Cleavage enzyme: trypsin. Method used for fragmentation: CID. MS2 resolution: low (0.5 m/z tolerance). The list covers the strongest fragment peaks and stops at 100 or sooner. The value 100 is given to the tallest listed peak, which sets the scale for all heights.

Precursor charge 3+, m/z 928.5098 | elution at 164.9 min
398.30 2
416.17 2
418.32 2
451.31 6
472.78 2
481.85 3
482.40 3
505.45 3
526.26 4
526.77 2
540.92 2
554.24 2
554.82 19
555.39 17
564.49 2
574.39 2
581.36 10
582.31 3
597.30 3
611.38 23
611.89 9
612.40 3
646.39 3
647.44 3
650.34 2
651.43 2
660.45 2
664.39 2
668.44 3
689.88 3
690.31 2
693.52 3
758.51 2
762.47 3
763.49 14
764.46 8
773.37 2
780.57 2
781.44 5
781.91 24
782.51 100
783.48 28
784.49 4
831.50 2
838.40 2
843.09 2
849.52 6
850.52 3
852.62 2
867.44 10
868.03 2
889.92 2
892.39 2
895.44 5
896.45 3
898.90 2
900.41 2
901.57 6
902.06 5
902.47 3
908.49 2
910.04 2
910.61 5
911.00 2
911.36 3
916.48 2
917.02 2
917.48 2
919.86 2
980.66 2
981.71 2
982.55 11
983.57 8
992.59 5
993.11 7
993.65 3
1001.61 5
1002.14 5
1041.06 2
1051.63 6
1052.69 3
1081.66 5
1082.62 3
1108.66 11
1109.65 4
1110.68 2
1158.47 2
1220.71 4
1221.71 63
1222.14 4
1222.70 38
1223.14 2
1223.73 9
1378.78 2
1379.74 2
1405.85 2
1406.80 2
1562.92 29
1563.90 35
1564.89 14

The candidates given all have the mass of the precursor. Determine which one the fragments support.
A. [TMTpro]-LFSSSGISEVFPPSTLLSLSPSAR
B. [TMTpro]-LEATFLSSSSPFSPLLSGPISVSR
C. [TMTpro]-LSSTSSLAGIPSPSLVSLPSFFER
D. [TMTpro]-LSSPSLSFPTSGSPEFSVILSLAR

Option C.

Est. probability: 99%
Marked peaks: b1+ (418.32) | y3+ (451.31) | b2+ (505.45) | b9++ (554.82) | a3+ (564.49) | y4-NH3+ (581.36) | y4-NH3+ isotope (582.31) | b10++ (611.38) | y12++ (689.88) | b4+ (693.52) | b5-H2O+ (762.47) | b5-NH3+ (763.49) | y14++ (781.91) | y6+ (782.51) | y6+ isotope (783.48) | b6-H2O+ (849.52) | b6-H2O+ isotope (850.52) | b6+ (867.44) | y7+ (895.44) | y7+ isotope (896.45) | b16++ (901.57) | b7+ (980.66) | b7+ isotope (981.71) | y8+ (982.55) | y8+ isotope (983.57) | b18-H2O++ (992.59) | b18++ (1001.61) | b8+ (1051.63) | b8+ isotope (1052.69) | y9+ (1081.66) | y9+ isotope (1082.62) | b9+ (1108.66) | b9+ isotope (1109.65) | b10+ (1221.71) | y12+ (1378.78) | b12+ (1405.85) | b12+ isotope (1406.80) | y14+ (1562.92) | y14+ isotope (1563.90)